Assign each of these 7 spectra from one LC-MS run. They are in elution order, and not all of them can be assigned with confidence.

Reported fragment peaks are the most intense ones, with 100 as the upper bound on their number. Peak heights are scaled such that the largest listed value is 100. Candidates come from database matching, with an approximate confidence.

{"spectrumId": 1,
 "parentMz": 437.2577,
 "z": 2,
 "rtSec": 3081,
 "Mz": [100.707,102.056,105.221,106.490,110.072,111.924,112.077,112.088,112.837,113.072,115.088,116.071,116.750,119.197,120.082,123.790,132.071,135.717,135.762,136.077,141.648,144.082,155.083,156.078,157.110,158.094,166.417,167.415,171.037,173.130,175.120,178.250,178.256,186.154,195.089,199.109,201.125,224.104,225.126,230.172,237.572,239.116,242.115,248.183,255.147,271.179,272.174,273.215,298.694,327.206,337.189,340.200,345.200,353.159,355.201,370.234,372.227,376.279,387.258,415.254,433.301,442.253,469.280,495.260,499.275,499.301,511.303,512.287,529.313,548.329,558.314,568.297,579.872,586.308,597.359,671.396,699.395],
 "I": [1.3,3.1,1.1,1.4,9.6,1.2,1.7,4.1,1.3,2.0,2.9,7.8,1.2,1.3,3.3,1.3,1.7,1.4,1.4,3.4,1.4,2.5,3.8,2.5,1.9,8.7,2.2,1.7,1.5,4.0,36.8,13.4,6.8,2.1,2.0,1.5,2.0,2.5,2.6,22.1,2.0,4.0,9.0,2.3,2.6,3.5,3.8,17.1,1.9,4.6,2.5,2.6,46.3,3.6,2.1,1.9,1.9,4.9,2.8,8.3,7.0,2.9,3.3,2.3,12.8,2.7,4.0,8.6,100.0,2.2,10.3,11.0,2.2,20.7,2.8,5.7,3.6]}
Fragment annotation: none
Call: no peptide assigned

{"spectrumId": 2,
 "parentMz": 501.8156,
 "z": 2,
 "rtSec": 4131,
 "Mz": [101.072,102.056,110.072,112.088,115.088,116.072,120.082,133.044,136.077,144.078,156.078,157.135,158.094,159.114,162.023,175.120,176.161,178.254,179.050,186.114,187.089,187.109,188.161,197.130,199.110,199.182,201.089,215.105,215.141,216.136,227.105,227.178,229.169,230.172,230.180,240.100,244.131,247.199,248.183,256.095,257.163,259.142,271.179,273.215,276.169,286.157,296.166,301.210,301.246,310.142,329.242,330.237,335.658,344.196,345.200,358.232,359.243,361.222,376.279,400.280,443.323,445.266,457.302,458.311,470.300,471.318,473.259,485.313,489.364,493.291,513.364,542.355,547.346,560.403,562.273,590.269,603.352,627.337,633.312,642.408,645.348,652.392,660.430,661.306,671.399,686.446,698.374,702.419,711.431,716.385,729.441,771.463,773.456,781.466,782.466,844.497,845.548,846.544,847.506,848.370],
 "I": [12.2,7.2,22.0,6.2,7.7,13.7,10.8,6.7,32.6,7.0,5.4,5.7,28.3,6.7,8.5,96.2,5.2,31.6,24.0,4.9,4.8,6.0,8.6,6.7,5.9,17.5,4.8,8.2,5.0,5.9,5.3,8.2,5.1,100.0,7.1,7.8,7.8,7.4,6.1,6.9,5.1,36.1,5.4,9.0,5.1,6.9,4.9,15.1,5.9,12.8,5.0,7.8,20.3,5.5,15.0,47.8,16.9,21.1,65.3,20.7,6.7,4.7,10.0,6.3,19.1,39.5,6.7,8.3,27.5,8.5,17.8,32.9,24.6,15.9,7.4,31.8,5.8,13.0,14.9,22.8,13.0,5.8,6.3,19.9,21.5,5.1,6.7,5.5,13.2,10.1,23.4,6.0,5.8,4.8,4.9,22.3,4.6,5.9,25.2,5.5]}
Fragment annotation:
- y1, 175.120
- y3, 361.222
- y5, 603.352
- y6, 702.419
- b1, 301.210
- b2, 400.280
- b3, 513.364
- b4, 642.408
- b5, 729.441
- y1-NH3, 158.094
- y2-NH3, 257.163
- y3-NH3, 344.196
- b5-H2O, 711.431
- a1, 273.215
- imm(E), 102.056
- imm(R-NH3), 112.088
- cleaved tag, 230.172
Call: [TMT6plex]-AVLESVR
Conf.: fair

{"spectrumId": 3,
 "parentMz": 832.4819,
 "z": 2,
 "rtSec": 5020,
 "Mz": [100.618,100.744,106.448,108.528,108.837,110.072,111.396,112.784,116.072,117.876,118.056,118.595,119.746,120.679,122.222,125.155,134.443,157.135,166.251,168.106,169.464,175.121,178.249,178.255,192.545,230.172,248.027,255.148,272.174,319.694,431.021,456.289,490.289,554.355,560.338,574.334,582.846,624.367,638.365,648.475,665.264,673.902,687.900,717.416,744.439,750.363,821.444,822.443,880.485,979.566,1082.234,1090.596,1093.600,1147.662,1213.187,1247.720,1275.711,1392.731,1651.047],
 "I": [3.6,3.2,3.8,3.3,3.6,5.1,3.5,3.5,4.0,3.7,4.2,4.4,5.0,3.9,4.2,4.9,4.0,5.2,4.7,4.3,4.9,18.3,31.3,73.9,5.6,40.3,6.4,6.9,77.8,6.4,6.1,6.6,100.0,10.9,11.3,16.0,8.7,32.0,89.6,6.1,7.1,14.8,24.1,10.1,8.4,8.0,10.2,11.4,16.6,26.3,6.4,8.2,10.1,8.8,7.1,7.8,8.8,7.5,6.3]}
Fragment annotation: none
Call: unassigned

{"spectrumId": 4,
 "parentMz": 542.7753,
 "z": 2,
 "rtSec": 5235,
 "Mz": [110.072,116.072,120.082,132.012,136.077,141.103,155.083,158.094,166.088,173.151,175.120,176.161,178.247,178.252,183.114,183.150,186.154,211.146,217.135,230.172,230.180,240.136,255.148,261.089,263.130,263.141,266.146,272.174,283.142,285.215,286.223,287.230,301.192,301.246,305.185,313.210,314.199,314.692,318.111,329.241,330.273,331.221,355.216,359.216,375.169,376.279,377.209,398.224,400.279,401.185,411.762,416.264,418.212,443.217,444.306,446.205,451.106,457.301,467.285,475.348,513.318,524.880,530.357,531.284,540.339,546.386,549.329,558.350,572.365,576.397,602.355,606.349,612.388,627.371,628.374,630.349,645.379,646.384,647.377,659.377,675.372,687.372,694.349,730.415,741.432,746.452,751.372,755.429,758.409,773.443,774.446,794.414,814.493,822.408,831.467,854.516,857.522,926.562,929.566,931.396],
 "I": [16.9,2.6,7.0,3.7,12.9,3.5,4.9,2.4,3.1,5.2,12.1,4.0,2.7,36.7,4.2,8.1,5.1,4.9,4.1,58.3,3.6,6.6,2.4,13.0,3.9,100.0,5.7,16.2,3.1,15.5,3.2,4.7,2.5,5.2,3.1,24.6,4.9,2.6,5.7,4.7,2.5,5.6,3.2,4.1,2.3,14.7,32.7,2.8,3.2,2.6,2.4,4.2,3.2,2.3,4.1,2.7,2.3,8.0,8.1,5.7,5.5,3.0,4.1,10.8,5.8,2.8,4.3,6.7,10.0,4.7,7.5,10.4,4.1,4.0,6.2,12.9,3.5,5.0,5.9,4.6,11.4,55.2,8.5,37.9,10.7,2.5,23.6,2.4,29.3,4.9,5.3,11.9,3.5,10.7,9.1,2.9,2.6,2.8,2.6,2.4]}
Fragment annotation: none
Call: unidentified

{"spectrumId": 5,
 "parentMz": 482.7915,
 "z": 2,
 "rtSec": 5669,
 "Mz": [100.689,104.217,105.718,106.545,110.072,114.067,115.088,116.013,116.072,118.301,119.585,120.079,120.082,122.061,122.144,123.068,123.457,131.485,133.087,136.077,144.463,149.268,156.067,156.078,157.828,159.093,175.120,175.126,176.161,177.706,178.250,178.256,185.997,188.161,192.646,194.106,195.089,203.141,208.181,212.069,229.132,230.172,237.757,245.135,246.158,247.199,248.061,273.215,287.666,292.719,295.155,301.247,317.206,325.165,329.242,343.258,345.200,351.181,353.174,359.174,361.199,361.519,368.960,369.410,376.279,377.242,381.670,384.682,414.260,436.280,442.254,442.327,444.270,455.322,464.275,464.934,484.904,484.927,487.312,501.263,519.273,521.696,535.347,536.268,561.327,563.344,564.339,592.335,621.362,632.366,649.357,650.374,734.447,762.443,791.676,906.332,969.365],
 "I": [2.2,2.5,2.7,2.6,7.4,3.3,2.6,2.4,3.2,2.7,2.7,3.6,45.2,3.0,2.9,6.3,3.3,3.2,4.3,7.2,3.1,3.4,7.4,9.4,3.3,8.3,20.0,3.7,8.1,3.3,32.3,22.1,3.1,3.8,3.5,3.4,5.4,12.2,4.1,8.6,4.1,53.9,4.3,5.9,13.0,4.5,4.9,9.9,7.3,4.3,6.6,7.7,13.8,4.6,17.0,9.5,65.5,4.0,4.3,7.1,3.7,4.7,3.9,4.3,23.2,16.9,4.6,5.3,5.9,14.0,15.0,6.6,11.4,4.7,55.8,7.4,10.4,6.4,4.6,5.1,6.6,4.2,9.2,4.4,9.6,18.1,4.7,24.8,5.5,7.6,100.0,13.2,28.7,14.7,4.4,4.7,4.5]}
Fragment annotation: none
Call: no peptide assigned

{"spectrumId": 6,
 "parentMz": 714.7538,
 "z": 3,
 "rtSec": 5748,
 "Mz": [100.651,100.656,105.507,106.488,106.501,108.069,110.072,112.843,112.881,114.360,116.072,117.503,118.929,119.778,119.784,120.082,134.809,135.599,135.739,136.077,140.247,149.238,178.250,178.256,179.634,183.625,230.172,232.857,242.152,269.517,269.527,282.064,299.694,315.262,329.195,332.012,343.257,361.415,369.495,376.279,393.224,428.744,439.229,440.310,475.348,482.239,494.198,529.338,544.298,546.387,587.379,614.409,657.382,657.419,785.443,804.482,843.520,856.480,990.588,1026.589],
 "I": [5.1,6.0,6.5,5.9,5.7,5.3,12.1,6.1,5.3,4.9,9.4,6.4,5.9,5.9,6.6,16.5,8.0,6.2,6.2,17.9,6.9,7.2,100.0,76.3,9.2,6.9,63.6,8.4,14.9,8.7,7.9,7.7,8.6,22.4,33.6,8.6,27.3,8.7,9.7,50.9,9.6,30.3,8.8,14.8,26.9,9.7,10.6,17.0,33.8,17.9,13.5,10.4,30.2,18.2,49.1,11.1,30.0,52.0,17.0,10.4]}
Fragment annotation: none
Call: not identified

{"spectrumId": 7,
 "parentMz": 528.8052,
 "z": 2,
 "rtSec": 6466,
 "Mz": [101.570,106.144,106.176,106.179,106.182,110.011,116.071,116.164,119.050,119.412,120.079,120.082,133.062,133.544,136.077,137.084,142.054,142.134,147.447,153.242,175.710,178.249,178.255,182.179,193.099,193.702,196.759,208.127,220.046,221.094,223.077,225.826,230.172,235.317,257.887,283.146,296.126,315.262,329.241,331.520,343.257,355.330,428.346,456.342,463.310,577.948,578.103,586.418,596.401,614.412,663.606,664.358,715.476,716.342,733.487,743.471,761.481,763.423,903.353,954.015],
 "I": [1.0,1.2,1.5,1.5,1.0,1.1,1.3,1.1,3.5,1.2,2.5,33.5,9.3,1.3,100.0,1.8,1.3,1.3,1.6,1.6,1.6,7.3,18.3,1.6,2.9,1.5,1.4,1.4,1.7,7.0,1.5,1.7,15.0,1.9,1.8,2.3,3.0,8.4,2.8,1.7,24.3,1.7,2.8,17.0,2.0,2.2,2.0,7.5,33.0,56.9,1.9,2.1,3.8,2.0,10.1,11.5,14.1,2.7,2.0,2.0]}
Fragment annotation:
- y2, 133.062
- y3, 296.126
- b1, 343.257
- b2, 456.342
- b4, 614.412
- b5, 761.481
- b4-H2O, 596.401
- b5-H2O, 743.471
- a1, 315.262
- a2, 428.346
- a4, 586.418
- a5, 733.487
- int YG-CO, 193.099
- int YG, 221.094
- imm(F), 120.082
- imm(Y), 136.077
- cleaved tag, 230.172
Call: [TMT6plex]-IIASFYGG
Conf.: tentative

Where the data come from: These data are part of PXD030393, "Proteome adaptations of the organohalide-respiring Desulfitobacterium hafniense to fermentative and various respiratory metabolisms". The sample material stems from Desulfitobacterium hafniense DCB-2. Sample conditions: strain: DCB-2; material: cells; extract: OFF-Gel peptide fraction; fraction: 04. The proteins were cleaved with trypsin. Fragment spectra were generated by HCD and measured on Orbitrap Fusion Lumos.